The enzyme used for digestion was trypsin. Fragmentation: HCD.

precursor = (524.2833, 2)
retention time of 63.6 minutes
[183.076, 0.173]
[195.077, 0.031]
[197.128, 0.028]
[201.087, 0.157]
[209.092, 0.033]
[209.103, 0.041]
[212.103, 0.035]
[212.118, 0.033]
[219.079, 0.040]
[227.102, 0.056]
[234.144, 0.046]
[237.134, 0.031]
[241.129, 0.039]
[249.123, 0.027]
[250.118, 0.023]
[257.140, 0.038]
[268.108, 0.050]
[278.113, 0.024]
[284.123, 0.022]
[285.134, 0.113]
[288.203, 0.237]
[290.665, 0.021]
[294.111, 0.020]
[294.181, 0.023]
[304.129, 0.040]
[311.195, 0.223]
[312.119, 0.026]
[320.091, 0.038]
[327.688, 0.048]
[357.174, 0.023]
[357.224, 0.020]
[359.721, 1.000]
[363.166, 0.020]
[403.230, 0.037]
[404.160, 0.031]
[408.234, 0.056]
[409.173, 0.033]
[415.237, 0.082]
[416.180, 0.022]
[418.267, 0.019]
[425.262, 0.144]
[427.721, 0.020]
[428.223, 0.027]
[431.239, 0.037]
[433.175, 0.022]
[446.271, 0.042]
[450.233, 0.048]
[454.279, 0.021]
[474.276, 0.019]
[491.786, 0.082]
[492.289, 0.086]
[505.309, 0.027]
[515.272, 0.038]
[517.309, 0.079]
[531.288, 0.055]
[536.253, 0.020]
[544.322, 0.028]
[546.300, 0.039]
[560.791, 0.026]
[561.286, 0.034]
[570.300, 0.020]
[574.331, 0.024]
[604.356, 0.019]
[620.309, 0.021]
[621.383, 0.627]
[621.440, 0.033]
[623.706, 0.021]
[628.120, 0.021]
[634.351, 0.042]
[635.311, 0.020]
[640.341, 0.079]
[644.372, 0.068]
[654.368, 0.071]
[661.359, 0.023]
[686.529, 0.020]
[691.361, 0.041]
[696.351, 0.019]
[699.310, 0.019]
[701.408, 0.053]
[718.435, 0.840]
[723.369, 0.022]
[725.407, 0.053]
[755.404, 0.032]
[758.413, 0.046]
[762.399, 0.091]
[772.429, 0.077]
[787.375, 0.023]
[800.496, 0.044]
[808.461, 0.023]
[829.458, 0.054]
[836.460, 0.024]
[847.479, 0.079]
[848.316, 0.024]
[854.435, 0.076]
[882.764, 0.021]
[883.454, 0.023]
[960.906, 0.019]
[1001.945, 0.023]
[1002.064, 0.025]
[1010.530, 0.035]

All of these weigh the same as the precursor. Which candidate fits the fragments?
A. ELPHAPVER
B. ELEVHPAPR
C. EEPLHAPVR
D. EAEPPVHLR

Answer: D (EAEPPVHLR). b and y ions matched in the spectrum: 1 for A, 0 for B, 0 for C and 8 for D.

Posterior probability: 99%
Peak annotations: [(359.721, "y6²⁺"), (718.435, "y6"), (621.383, "y5"), (288.203, "y2"), (311.195, "y5²⁺"), (183.076, "b2-H2O"), (201.087, "b2"), (425.262, "y3"), (415.237, "y7-H2O²⁺"), (847.479, "y7"), (408.234, "y3-NH3"), (227.102, "int. EP"), (701.408, "y6-NH3"), (515.272, "p-H2O²⁺"), (431.239, "int. PPVH"), (409.173, "b4-H2O"), (209.092, "int. EP-H2O"), (237.134, "int. VH"), (544.322, "int. PPVHL"), (197.128, "int. PV"), (428.223, "b8-H2O²⁺"), (312.119, "b3-H2O"), (294.181, "int. PPV"), (604.356, "y5-NH3")]